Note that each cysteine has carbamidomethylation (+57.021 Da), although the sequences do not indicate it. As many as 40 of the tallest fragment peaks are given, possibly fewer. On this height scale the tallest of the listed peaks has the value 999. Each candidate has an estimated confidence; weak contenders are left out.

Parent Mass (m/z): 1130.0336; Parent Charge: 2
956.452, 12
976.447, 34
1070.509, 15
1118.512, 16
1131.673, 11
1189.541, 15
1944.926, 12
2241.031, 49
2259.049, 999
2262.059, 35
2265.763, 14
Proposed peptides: {"QADPATVASTQAAAPVDSGDGMAK": "60%"}
Matched peaks: [(2259.049, "p"), (976.447, "y10"), (1118.512, "y12"), (1189.541, "y13"), (1070.509, "b11"), (1944.926, "y21")]

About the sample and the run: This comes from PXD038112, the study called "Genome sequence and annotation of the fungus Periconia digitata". Material from Periconia digitata was analysed. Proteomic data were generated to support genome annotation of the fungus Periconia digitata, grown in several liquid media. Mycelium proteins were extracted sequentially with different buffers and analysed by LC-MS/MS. Sample conditions: strain: Y3 (CNCM I-4278); material: mycelium. Peptides were produced with trypsin as the protease. Note that the instrument was timsTOF Pro.